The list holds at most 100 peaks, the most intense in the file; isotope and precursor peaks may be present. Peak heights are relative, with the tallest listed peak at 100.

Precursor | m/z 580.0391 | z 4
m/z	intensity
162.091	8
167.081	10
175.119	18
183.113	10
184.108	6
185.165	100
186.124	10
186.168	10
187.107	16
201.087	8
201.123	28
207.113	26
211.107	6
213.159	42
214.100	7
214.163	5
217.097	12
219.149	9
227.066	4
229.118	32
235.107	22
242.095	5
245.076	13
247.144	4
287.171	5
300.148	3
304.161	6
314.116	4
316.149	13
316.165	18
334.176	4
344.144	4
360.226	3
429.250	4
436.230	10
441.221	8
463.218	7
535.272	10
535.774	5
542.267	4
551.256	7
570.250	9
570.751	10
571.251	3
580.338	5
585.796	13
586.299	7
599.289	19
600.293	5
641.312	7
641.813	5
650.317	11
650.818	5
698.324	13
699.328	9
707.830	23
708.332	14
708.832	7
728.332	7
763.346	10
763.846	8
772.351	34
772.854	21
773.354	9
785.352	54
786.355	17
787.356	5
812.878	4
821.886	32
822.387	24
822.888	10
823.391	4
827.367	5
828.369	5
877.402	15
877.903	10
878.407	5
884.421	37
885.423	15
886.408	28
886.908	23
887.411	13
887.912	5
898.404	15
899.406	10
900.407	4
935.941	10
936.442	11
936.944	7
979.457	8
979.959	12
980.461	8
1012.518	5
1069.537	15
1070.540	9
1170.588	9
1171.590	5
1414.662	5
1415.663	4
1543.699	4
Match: LVFSVEVEDETGKVGEGTHER
Conf.: 0.99
Formula: C99H157N27O37
Bond coverage: 19 of 20
Residues the ladder does not order: L1-V2
Fragment ions: 175.119 is y1 | 304.161 is y2 | 441.221 is y3 | 542.267 is y4 | 599.289 is y5 | 300.148 is y5++ | 728.332 is y6 | 785.352 is y7 | 884.421 is y8 | 1012.518 is y9 | 1069.537 is y10 | 535.272 is y10++ | 1170.588 is y11 | 585.796 is y11++ | 650.317 is y12++ | 1414.662 is y13 | 707.830 is y13++ | 1543.699 is y14 | 772.351 is y14++ | 821.886 is y15++ | 886.408 is y16++ | 935.941 is y17++ | 979.457 is y18++ | 213.159 is b2 | 360.226 is b3 | 641.312 is y12-H2O++ | 763.346 is y14-H2O++ | 812.878 is y15-H2O++ | 877.402 is y16-H2O++ | 429.250 is b4-H2O | 185.165 is a2 | 186.124 is int(GK) | 187.107 is int(SV) | 201.123 is int(VE-CO) | 207.113 is int(FS-CO) | 211.107 is int(VE-H2O) | 217.097 is int(FS-H2O) | 219.149 is int(VF-CO) | 227.066 is int(ED-H2O) | 229.118 is int(VE) | 235.107 is int(FS) | 245.076 is int(ED) | 247.144 is int(VF) | 287.171 is int(TGK) | 316.149 is int(SVE) | 316.165 is int(VFS-H2O) | 334.176 is int(VFS) | 344.144 is int(VED) | 463.218 is int(FSVE) | 186.168 is a2 iso1 | 214.163 is b2 iso1 | 535.774 is y10++ iso1 | 586.299 is y11++ iso1 | 600.293 is y5 iso1 | 641.813 is y12-H2O++ iso1 | 650.818 is y12++ iso1 | 708.332 is y13++ iso1 | 708.832 is y13++ iso2 | 763.846 is y14-H2O++ iso1 | 772.854 is y14++ iso1 | 773.354 is y14++ iso2 | 786.355 is y7 iso1 | 787.356 is y7 iso2 | 822.387 is y15++ iso1 | 822.888 is y15++ iso2 | 823.391 is y15++ iso3 | 877.903 is y16-H2O++ iso1 | 878.407 is y16-H2O++ iso2 | 885.423 is y8 iso1 | 886.908 is y16++ iso1 | 887.411 is y16++ iso2 | 887.912 is y16++ iso3 | 936.442 is y17++ iso1 | 936.944 is y17++ iso2 | 979.959 is y18++ iso1 | 980.461 is y18++ iso2 | 1070.540 is y10 iso1 | 1171.590 is y11 iso1 | 1415.663 is y13 iso1

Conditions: Source organism: Roseburia intestinalis L1-82. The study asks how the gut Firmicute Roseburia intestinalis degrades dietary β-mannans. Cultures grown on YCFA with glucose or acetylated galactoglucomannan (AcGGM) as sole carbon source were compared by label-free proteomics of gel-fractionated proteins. Experimental condition: strain: L1-82; genome: PRJNA30005; medium: YCFA with 0.5% glucose; time: mid-exponential phase. Cleavage enzyme: trypsin. MS2 spectra: HCD, acquired on Q Exactive.